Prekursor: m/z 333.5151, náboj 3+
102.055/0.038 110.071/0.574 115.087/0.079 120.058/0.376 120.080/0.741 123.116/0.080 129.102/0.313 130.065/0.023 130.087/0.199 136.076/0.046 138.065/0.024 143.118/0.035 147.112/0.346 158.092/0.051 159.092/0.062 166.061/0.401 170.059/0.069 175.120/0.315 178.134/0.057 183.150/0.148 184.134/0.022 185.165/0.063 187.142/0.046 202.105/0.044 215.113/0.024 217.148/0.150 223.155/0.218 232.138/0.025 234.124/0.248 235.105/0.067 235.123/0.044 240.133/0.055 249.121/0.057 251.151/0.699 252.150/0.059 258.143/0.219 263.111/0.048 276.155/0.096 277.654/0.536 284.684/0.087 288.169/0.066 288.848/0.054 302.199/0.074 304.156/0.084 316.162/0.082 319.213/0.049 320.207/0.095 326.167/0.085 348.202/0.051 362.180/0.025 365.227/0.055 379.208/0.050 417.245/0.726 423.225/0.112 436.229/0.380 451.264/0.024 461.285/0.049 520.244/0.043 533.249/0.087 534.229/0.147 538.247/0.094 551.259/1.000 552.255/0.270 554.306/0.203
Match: LHPIDFEK, 99%
Modifications: none
Elemental formula: C47H71N11O13
Monoisotopic mass: 997.5233 Da
Precursor mass error: +0.2 ppm
Share of listed intensity explained: 37%
Observed mass: 997.523 Da
Peak assignments:
102.055/0.038(imm(E)) 110.071/0.574(imm(H)) 115.087/0.079(?) 120.058/0.376(?) 120.080/0.741(imm(F)) 123.116/0.080(?) 129.102/0.313(y(1)-H2O) 130.065/0.023(?) 130.087/0.199(y(1)-NH3) 136.076/0.046(?) 138.065/0.024(?) 143.118/0.035(?) 147.112/0.346(y(1)) 158.092/0.051(?) 159.092/0.062(?) 166.061/0.401(?) 170.059/0.069(?) 175.120/0.315(?) 178.134/0.057(?) 183.150/0.148(?) 184.134/0.022(?) 185.165/0.063(?) 187.142/0.046(?) 202.105/0.044(?) 215.113/0.024(?) 217.148/0.150(?) 223.155/0.218(a(2)) 232.138/0.025(?) 234.124/0.248(?) 235.105/0.067(?) 235.123/0.044(?) 240.133/0.055(?) 249.121/0.057(?) 251.151/0.699(b(2)) 252.150/0.059(?) 258.143/0.219(y(2)-H2O) 263.111/0.048(?) 276.155/0.096(y(2)) 277.654/0.536(?) 284.684/0.087(?) 288.169/0.066(?) 288.848/0.054(?) 302.199/0.074(?) 304.156/0.084(?) 316.162/0.082(?) 319.213/0.049(?) 320.207/0.095(a(3)) 326.167/0.085(y(5)(2+)) 348.202/0.051(b(3)) 362.180/0.025(?) 365.227/0.055(?) 379.208/0.050(?) 417.245/0.726(?) 423.225/0.112(y(3)) 436.229/0.380(?) 451.264/0.024(?) 461.285/0.049(b(4)) 520.244/0.043(y(4)-H2O) 533.249/0.087(?) 534.229/0.147(?) 538.247/0.094(y(4)) 551.259/1.000(?) 552.255/0.270(?) 554.306/0.203(?)

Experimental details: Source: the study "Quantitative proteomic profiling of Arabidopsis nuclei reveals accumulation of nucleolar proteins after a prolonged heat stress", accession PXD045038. The sample was sourced from Arabidopsis thaliana. The sample: strain: Col-0; material: seedling nuclei; time: 15-day-old seedlings; medium: MS medium with 1% sucrose; extract: nuclear protein extract. Peptides were generated by digestion with trypsin. Instrument: Q Exactive Plus.